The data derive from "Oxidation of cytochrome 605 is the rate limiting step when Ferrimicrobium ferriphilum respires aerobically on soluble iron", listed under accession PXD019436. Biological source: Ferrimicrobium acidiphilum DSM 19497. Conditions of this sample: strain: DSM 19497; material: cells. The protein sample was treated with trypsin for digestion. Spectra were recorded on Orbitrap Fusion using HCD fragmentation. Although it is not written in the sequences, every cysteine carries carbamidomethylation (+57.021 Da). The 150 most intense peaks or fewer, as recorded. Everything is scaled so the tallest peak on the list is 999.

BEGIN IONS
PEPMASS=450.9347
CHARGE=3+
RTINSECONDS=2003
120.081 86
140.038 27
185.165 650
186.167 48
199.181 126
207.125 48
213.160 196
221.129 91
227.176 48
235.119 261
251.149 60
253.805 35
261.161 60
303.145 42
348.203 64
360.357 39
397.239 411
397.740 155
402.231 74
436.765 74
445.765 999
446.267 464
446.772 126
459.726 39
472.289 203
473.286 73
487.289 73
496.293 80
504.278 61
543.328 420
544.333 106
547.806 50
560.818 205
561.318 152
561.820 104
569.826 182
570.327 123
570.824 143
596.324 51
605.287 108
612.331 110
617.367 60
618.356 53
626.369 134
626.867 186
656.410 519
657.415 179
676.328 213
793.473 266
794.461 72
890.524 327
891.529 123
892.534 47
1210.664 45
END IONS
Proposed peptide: VLFTPHLAPISR
Confidence: 0.99
Explained intensity: 84% | Bonds covered: 8 of 11 | From protein: N-acetyl-gamma-glutamyl-phosphate reductase (argC, A0A0D8FPY4) | Protein's organism: Ferrimicrobium acidiphilum | Neutral mass: 1349.782 Da | Order not shown by the fragments: P9-R12
Annotated peaks:
472.289: y4
543.328: y5
656.410: y6
793.473: y7
397.239: y7++
890.524: y8
445.765: y8++
496.293: y9++
569.826: y10++
626.369: y11++
213.160: b2
348.203: b6++
436.765: y8-H2O++
487.289: y9-H2O++
560.818: y10-H2O++
617.367: y11-H2O++
185.165: a2
207.125: internal PH-CO
235.119: internal PH
251.149: internal HL
261.161: internal LF
120.081: immonium F
186.167: a2 isotope
397.740: y7++ isotope
446.267: y8++ isotope
446.772: y8++ 2nd isotope
544.333: y5 isotope
561.318: y10-H2O++ isotope
561.820: y10-H2O++ 2nd isotope
570.327: y10++ isotope
570.824: y10++ 2nd isotope
626.867: y11++ isotope
657.415: y6 isotope
891.529: y8 isotope
892.534: y8 2nd isotope